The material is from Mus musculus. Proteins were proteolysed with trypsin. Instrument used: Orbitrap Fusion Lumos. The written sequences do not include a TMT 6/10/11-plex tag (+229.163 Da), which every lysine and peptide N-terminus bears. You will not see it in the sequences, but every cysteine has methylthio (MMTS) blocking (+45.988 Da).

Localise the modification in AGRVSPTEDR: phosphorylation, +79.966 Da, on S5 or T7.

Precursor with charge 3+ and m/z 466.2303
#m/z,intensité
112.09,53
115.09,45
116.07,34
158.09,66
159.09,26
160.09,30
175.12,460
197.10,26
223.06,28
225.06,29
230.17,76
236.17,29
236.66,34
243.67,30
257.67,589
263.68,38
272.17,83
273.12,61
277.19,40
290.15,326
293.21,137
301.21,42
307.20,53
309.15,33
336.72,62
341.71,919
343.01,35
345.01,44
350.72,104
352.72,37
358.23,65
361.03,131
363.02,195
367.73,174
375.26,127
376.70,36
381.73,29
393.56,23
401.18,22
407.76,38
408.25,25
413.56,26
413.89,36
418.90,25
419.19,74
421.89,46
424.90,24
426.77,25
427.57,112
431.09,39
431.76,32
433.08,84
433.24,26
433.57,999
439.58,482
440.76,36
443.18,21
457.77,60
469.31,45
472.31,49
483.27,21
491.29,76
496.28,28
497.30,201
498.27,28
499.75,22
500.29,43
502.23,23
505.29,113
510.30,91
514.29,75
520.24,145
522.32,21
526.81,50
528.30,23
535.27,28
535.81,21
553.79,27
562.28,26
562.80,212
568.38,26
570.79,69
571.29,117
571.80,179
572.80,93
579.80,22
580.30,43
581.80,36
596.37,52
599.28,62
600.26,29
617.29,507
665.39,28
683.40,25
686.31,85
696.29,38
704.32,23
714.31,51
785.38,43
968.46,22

Checked against y5²⁺ at 309.15 and y5 at 617.29: S5 fits, no fit for T7. Site = S5; peptide = AGRVS[+79.9663]PTEDR.

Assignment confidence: firm, 99%
Annotation:
  175.12 y1
  290.15 y2
  419.19 y3
  520.24 y4
  617.29 y5
  309.15 y5²⁺
  301.21 b1
  358.23 b2
  257.67 b3²⁺
  307.20 b4²⁺
  158.09 y1-NH3
  273.12 y2-NH3
  401.18 y3-H2O
  502.23 y4-H2O
  599.28 y5-H2O
  600.26 y5-NH3
  686.31 y6-H3PO4
  785.38 y7-H3PO4
  499.75 y9-H3PO4²⁺
  497.30 b3-NH3
  596.37 b4-NH3
  341.71 b5-H3PO4²⁺
  440.76 b7-H3PO4²⁺
  505.29 b8-H3PO4²⁺
  562.80 b9-H3PO4²⁺
  433.57 parent-H3PO4³⁺
  443.18 PTED internal
  112.09 imm. R-NH3
  230.17 cleaved tag